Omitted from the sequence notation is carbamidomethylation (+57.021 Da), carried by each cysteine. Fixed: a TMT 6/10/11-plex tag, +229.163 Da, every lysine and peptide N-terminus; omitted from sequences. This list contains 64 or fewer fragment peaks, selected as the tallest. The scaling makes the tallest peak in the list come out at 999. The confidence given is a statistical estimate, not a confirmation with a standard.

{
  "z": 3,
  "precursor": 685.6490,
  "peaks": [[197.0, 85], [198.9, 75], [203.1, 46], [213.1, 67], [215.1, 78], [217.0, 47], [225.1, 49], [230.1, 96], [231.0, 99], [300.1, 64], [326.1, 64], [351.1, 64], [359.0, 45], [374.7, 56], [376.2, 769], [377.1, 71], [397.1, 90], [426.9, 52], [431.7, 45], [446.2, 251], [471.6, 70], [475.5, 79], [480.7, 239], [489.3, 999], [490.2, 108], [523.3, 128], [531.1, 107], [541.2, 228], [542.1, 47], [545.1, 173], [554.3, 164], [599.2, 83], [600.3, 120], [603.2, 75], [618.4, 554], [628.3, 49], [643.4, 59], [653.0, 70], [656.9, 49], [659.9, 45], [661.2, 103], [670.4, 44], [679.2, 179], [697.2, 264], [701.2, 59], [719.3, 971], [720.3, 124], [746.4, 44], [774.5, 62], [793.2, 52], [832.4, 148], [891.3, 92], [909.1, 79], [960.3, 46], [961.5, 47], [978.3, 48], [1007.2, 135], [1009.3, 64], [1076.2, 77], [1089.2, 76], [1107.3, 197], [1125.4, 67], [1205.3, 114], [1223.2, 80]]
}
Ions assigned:
- y1, 376.2
- y2, 489.3
- y3, 618.4
- y5, 832.4
- y6, 961.5
- b1, 397.1
- b3, 541.2
- b4, 628.3
- b7, 1007.2
- b9, 1223.2
- y3-H2O, 600.3
- b5-H3PO4, 697.2
- b9-H3PO4, 1125.4
- b9-H2O, 1205.3
- b9-H2O²⁺, 603.2
- b10-H2O²⁺, 659.9
- b11-H3PO4²⁺, 670.4
- y4 or b11²⁺, 719.3
- y1 iso1, 377.1
- y2 iso1, 490.2
- b3 iso1, 542.1
Candidates:
  S[Phospho]GSSS[Phospho]PDSEITELK (confidence 0.45)
  SGS[Phospho]SS[Phospho]PDSEITELK (confidence 0.30)
  SGSS[Phospho]S[Phospho]PDSEITELK (confidence 0.10)
The peaks do not settle the modification site.

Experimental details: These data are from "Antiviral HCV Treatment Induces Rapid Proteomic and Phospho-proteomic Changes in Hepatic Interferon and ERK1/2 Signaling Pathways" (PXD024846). Material from Homo sapiens was analysed. Recorded for this sample: material: liver biopsy; clinical group: chronic hepatitis C virus infection; treatment: before and after direct-acting antiviral therapy mixed in TMT plex. MS/MS acquired on Orbitrap Fusion. MS2 resolution: low (0.5 m/z tolerance).